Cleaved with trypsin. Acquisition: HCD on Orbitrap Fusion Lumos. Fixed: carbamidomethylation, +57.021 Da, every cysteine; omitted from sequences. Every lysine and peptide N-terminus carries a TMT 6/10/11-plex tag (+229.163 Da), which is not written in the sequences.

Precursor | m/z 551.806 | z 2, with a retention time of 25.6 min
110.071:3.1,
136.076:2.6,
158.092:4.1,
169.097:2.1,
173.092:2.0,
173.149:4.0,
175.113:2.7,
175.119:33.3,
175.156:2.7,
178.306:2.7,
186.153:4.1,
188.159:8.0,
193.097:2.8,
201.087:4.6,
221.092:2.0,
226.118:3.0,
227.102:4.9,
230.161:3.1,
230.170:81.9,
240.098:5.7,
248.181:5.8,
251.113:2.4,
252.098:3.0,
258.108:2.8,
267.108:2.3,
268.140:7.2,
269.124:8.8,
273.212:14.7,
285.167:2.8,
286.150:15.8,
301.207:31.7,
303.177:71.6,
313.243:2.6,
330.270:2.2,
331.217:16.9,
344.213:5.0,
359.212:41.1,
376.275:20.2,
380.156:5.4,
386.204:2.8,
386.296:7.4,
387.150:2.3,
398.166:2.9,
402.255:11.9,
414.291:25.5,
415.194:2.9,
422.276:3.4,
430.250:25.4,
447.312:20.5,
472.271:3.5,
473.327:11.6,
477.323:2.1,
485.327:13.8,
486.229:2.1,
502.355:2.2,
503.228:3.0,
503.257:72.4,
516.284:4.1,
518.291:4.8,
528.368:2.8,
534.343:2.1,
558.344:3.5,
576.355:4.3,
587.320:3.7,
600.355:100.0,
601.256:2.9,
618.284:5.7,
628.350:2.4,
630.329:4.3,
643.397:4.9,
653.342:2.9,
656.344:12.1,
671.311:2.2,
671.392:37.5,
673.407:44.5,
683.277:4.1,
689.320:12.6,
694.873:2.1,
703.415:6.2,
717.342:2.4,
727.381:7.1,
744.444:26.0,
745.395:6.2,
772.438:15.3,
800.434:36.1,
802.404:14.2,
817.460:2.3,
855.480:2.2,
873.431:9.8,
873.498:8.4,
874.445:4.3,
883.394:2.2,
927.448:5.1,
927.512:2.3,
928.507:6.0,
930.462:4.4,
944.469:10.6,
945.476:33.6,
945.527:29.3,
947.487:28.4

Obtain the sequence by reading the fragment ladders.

The precursor, m/z 551.806 with charge state 2+, has neutral mass 1101.597 Da.

y series read C-terminus first; origin at water plus a proton (19.018):
y1 175.119: +156.101 = R
y2 303.177: +128.058 = Q
y4 503.257: +200.080 = a gap that may be A + E (this step gives no order)
y5 618.284: +115.027 = D
y6 689.320: +71.036 = A
y7 802.404: +113.084 = L/I
Between the last y ion and the whole peptide (MH+): 300.20 = A with the terminal +229.16

b series, N-terminal residue first, counted from a proton (1.007):
b1 301.207: +300.200 = A with the terminal +229.16
b2 414.291: +113.084 = L/I
b3 485.327: +71.036 = A
b4 600.355: +115.028 = D
b5 671.392: +71.037 = A
b6 800.434: +129.042 = E
From the end of the b ladder to the whole peptide (MH+, less water): 284.16 = a gap that may be Q + R (this step gives no order)

Record: peptide AIADAEQR, matched; mass 1101.598 Da, calculated. Note that the steps do not separate L from I.

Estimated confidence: near certain
Peak assignments: 158.092 (y1-NH3), 173.092 (internal AE-CO), 175.119 (y1), 201.087 (internal AE), 230.170 (tag ion), 240.098 (internal EQ-H2O), 258.108 (internal EQ), 273.212 (a1), 285.167 (y2-H2O), 286.150 (y2-NH3), 301.207 (b1), 303.177 (y2), 386.296 (a2), 387.150 (internal ADAE), 414.291 (b2), 415.194 (y3-NH3), 485.327 (b3), 486.229 (y4-NH3), 503.257 (y4), 600.355 (b4), 601.256 (y5-NH3), 618.284 (y5), 643.397 (a5), 671.311 (y6-H2O), 671.392 (b5), 689.320 (y6), 772.438 (a6), 800.434 (b6), 802.404 (y7)